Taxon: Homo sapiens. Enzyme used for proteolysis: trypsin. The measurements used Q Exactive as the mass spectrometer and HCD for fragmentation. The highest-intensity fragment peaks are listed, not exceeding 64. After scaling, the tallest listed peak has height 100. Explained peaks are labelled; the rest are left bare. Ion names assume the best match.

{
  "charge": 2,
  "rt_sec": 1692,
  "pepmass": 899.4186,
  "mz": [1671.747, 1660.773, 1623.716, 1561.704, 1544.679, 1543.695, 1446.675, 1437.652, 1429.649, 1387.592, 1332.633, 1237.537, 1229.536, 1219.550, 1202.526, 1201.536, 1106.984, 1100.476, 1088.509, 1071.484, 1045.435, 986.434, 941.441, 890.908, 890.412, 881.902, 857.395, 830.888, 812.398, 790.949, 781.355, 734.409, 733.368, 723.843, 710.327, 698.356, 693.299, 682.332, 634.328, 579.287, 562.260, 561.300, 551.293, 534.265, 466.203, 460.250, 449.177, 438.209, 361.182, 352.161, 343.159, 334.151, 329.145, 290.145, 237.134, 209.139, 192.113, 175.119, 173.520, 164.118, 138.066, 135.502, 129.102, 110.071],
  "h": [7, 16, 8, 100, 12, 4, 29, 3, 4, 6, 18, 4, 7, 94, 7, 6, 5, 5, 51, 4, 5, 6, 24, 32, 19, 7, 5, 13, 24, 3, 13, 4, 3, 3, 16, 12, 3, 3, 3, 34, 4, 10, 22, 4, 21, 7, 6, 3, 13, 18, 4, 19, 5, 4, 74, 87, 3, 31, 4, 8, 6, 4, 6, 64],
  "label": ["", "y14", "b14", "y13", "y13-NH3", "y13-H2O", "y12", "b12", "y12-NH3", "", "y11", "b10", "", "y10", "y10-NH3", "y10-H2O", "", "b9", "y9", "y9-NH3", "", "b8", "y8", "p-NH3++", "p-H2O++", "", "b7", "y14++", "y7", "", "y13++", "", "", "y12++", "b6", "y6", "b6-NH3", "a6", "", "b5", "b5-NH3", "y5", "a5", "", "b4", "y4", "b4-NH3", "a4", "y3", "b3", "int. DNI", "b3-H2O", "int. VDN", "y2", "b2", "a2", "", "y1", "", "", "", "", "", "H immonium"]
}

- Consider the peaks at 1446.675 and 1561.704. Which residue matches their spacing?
  With a residue mass of 115.027, aspartate (D) matches the gap of 115.029.

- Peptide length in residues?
  Length: 15 residues.

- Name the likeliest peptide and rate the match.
  HVDNIMFENHTVADR
Confidence: firm, 99%

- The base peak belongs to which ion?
  It is y13 at m/z 1561.704: the last 13 residues (DNIMFENHTVADR), charge 1+.

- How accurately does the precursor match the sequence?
  Calculation gives m/z 899.4205, hence an error of -2.1 ppm.